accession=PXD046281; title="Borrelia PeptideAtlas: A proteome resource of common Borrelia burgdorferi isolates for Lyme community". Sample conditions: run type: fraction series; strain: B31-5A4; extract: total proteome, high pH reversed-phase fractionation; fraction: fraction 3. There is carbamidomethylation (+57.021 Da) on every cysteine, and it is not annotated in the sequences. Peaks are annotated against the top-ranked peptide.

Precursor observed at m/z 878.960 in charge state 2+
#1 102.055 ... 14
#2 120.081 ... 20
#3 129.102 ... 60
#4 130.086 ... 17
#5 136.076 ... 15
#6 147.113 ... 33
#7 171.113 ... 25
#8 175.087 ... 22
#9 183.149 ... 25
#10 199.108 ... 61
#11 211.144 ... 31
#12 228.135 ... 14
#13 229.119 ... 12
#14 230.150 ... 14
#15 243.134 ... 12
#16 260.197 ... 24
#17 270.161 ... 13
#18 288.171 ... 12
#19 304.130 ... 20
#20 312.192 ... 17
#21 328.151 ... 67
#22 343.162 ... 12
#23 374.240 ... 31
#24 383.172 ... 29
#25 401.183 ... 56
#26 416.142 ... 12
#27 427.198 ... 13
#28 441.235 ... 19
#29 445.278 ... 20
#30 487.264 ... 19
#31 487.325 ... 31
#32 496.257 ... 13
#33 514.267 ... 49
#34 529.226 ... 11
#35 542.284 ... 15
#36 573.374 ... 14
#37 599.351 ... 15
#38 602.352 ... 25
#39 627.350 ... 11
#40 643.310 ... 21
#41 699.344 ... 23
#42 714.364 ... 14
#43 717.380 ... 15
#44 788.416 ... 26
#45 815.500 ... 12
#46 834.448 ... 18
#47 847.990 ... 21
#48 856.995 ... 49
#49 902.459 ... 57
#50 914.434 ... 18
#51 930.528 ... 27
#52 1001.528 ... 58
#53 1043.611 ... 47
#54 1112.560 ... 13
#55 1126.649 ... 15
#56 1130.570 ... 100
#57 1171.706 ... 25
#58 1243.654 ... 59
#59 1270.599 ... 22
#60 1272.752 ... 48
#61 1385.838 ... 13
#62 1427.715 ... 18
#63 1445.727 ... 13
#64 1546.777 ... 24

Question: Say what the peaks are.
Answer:
y1	147.113
y2	260.197
y3	374.240
y4	487.325
y5	602.352
y6	717.380
y7	788.416
y8	902.459
y9	1001.528
y10	1130.570
y11	1243.654
y12	1445.727
y13	1546.777
b2	211.144
b3	312.192
b4	514.267
b5	627.350
b11	1270.599
y1-H2O	129.102
y1-NH3	130.086
y10-H2O	1112.560
y12-H2O	1427.715
y12-H2O(2+)	714.364
b4-H2O	496.257
a2	183.149
a5	599.351
int(PT-CO)	171.113
int(PT)	199.108
int(LN)	228.135
int(EV)	229.119
int(IE)	243.134
int(TW(+15.99))	304.130
int(EVN)	343.162
int(PTW(+15.99)-H2O)	383.172
int(PTW(+15.99))	401.183
int(NADD)	416.142
int(PTW(+15.99)IE)	643.310
Imm-E	102.055

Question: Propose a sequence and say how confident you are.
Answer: LPTW(+15.99)IEVNADDLNIK
Match probability: 99%

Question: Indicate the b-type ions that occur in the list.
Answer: b2, b3, b4, b5 and b11.